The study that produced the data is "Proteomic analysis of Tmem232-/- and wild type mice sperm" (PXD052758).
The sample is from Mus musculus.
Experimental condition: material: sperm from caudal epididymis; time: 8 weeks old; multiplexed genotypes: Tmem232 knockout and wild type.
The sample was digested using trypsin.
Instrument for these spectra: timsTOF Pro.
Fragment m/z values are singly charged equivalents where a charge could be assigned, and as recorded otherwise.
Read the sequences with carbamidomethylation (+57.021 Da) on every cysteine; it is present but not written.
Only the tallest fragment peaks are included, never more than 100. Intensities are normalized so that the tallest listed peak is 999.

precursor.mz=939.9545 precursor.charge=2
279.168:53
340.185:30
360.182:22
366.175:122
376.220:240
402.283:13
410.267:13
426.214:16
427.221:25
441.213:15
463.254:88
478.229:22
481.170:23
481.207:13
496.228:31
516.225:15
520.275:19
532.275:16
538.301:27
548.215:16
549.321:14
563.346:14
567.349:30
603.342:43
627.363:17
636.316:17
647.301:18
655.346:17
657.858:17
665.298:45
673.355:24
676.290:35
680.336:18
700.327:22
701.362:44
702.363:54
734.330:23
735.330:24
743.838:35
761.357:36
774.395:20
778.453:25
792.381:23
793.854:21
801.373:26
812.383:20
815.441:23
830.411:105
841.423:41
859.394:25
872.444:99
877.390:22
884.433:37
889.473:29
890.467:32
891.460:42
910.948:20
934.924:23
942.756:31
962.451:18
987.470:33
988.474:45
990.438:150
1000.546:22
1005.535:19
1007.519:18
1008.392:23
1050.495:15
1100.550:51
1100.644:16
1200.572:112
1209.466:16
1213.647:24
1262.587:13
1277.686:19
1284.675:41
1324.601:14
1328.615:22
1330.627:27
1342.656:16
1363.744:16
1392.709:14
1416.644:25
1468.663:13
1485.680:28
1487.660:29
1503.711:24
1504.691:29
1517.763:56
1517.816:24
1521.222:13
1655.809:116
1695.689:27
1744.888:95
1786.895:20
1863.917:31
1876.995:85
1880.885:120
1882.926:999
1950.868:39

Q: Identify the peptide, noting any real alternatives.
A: VHTSLYECPIESSPLF
Confidence in the match: near certain
Not ruled out: none

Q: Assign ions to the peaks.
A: y2 (279.168) | int PIE (340.185) | y3 (376.220) | int PIES (427.221) | y4 (463.254) | y5-H2O (532.275) | b5 (538.301) | b11(2+) (665.298) | b6 (701.362) | y7-H2O (774.395) | b7-H2O (812.383) | b7 (830.411) | y8 (889.473) | b8 (990.438) | b10 (1200.572) | b12 (1416.644) | b13-H2O (1485.680)

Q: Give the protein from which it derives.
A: Laminin subunit alpha-4 (Lama4, P97927), residues 1390 to 1405.

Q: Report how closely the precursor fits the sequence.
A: Expected m/z 939.9508; deviation +4.0 ppm.

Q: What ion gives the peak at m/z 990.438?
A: m/z 990.438 is due to b8, that is, the first 8 residues (VHTSLYEC), charge 1+.

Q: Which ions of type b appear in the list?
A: b5, b6, b7, b8, b10, b11 and b12.